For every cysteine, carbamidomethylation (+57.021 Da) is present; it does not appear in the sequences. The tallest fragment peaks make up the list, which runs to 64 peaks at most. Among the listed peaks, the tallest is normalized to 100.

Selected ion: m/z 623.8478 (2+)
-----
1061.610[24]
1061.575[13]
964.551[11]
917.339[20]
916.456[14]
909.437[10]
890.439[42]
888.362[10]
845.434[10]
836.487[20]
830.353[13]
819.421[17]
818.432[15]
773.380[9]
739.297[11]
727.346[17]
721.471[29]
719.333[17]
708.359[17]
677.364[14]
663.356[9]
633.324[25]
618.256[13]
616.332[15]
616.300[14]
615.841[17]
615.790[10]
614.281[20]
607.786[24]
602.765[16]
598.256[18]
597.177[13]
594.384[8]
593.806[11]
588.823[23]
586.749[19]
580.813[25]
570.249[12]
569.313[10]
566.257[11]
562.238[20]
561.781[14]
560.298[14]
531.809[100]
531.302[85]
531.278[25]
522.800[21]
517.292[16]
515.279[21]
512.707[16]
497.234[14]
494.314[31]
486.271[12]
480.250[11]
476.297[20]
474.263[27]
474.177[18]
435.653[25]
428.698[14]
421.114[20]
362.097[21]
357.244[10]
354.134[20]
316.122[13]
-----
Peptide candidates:
* ANPQDKVHPIK - 0.99
Elemental formula: C55H91N17O16 | Matched intensity: 27% | Cleavages seen: 6 of 10 | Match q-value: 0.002 | Protein match: ARF GTPase-activating protein GIT1 (Git1, Q9Z272) | Protein's organism: Rattus norvegicus
Labelled peaks: 357.244: y3, 474.263: y8-NH3++, 476.297: y4-H2O, 480.250: int. DKVH, 494.314: y4, 522.800: y9-NH3++, 531.302: y9++, 721.471: y6, 836.487: y7, 890.439: b8, 964.551: y8, 1061.610: y9

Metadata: The sample analysed here came from Rattus norvegicus. Conditions of this sample: material: primary oligodendrocyte culture cells; treatment: anti-PAK1 immunoprecipitation; time: 4 days in vitro; extract: PAK1 immunoprecipitate, in-gel trypsin digest. The proteins had been digested by trypsin. Mass spectrometer used: timsTOF Pro.